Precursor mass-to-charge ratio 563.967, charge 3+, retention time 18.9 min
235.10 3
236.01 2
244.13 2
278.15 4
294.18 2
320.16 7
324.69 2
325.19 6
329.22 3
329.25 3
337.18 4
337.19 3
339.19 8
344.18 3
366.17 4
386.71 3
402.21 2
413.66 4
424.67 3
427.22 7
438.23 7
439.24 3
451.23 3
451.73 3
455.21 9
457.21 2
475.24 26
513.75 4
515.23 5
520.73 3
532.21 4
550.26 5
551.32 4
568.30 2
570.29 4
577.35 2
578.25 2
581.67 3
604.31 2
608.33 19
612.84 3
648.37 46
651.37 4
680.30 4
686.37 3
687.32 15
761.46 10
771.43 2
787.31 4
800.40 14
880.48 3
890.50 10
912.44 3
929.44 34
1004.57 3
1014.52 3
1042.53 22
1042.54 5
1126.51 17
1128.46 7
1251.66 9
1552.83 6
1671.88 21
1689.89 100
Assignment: HSLHPDIEIPITW[Trp->Kynurenin]K
Est. probability: 90%
PTMs: oxidation to kynurenine on W13; Chemical formula: C78H120N20O22; Explained intensity: 61%; Bond coverage: 9 of 13; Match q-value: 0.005; Protein's organism: Akkermansia muciniphila; Observed mass: 1688.879 Da; Residues whose order the peaks leave open: S2-H4, P5-D6, W13-K14
Peak labels: p (1689.89), y5 (648.37), b8 (929.44), b4 (475.24), b9 (1042.53), y10^2+ (608.33), b6 (687.32), b7 (800.40), y7 (890.50), int(PDIE) (455.21), y2-NH3 (320.16), y3 (438.23), y13 (1552.83), b10^2+ (570.29), y4 (551.32), y2 (337.19)

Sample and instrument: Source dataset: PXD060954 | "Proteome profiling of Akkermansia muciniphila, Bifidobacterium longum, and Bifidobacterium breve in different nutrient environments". The sample analysed here came from Akkermansia muciniphila ATCC BAA-835. Sample conditions: strain: ATCC BAA-835; treatment: monoculture; medium: BHI base medium; material: cell pellet; time: 24 h. Proteins were subjected to digestion with trypsin. MS/MS acquired on timsTOF Pro.